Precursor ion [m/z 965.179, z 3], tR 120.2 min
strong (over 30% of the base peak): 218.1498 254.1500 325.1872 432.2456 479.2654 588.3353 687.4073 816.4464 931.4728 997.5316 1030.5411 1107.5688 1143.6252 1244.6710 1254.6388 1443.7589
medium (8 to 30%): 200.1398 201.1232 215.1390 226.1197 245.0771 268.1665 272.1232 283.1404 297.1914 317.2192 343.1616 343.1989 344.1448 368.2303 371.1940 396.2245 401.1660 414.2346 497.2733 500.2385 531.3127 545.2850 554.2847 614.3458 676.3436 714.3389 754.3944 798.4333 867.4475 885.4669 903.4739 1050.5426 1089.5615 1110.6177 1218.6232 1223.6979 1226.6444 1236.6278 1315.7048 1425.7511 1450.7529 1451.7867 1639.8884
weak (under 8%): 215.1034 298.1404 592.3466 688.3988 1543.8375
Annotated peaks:
y2	218.1498
y3	317.2192
y4	432.2456
y5	531.3127
y6	588.3353
y7	687.4073
y9	931.4728
y10	1030.5411
y11	1143.6252
y12	1244.6710
y13	1315.7048
y15	1443.7589
y17	1639.8884
b3	414.2346
b5	614.3458
b7	816.4464
b8	903.4739
b9	1050.5426
b10	1107.5688
b10++	554.2847
b11	1254.6388
b12++	676.3436
b13	1450.7529
b14++	754.3944
y2-H2O	200.1398
y2-NH3	201.1232
y15-H2O	1425.7511
b3-H2O	396.2245
b7-H2O	798.4333
b8-H2O	885.4669
b10-H2O	1089.5615
b10-H2O++	545.2850
b11-H2O	1236.6278
b17-NH3++	867.4475
a11	1226.6444
int VD	215.1034
int LT	215.1390
int DE	245.0771
int PVG	254.1500
int GVD	272.1232
int PVGA	325.1872
int VDE	344.1448
int VGVD	371.1940
int DEVG	401.1660
int PVGAAT	497.2733
Best hit: [Carbamidomethyl]-KLDSLTTSFGFPVGAATLVDEVGVDVAK (prob. 75%)

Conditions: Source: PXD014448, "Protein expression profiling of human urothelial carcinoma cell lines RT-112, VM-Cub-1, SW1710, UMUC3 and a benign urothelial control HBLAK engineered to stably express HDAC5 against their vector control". Sample species: Homo sapiens. The sample: strain: HBLAK; material: cultured cells; genotype: empty vector control; health: benign urothelial; medium: CnT-Prime epithelial culture medium. Peptides were generated by digestion with trypsin. Precursors were fragmented using HCD; instrument: Q Exactive.